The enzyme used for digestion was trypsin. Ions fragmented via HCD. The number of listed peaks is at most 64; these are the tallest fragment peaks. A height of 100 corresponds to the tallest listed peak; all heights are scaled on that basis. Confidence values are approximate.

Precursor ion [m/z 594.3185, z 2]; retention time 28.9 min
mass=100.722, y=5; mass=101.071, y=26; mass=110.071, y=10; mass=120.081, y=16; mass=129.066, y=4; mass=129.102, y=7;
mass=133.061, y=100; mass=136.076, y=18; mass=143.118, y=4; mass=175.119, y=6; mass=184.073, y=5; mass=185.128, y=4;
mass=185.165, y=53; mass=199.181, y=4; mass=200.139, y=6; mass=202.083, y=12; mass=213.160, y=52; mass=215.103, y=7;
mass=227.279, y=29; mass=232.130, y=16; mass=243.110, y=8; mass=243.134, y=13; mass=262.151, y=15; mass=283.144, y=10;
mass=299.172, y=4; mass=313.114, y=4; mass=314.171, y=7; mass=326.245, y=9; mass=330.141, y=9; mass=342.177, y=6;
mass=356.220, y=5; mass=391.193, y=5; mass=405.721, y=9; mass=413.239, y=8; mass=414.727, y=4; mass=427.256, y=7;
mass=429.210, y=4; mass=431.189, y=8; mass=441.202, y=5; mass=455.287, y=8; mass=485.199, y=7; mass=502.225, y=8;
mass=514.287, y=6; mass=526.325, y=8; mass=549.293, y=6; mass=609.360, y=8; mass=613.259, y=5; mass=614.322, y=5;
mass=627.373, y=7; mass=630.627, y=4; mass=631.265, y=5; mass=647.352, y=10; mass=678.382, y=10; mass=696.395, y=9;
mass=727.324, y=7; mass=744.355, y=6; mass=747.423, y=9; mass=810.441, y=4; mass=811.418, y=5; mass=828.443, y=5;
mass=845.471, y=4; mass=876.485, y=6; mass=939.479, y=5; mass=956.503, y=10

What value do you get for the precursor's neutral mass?
First m/z − 1.00728, then × 2: 1186.622 Da.

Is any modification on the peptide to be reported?
No, none.

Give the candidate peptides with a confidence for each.
VLIEATSNQVN
ID confidence: 0.99

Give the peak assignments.
133.061 (y1) | 185.165 (a2) | 213.160 (b2) | 101.071 (Q immonium) | 232.130 (y2) | 243.134 (int IE) | 202.083 (int SN) | 956.503 (b9) | 326.245 (b3) | 696.395 (b7-H2O) | 330.141 (int SNQ) | 431.189 (int TSNQ) | 609.360 (b6-H2O) | 526.325 (b5) | 455.287 (b4) | 243.110 (int NQ) | 215.103 (y2-NH3) | 314.171 (int IEA) | 627.373 (b6) | 427.256 (int LIEA) | 342.177 (y3-H2O) | 828.443 (b8) | 939.479 (b9-NH3) | 184.073 (int SN-H2O) | 811.418 (b8-NH3) | 356.220 (int LIE) | 810.441 (b8-H2O) | 429.210 (int SNQV)

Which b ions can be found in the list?
b2, b3, b4, b5, b6, b8 and b9.